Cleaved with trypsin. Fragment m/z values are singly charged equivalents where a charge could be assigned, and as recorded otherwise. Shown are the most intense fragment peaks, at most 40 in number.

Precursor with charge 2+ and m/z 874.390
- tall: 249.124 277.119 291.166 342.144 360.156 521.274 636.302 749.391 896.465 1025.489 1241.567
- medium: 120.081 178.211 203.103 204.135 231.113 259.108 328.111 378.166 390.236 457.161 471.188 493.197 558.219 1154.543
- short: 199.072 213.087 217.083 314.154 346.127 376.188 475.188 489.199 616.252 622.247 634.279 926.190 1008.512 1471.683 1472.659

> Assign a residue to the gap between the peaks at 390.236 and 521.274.
That is a gap of 131.038, so it matches methionine (M) (residue mass 131.040).

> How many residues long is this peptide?
Peptide length = 15 residues.

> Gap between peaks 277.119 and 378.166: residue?
Spacing 101.047 -> threonine (T), residue mass 101.048.

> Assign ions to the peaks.
120.081 is immonium F | 199.072 is int ES-H2O | 204.135 is y2 | 217.083 is int ES | 249.124 is a2 | 259.108 is b2-H2O | 277.119 is b2 | 291.166 is y3 | 346.127 is int ESE | 360.156 is b3-H2O | 376.188 is int FID | 378.166 is b3 | 390.236 is y4 | 489.199 is b4-H2O | 521.274 is y5 | 636.302 is y6 | 749.391 is y7 | 896.465 is y8 | 1025.489 is y9 | 1154.543 is y10 | 1241.567 is y11

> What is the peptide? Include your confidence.
#1 EFTESEEFIDMVSGK (0.99)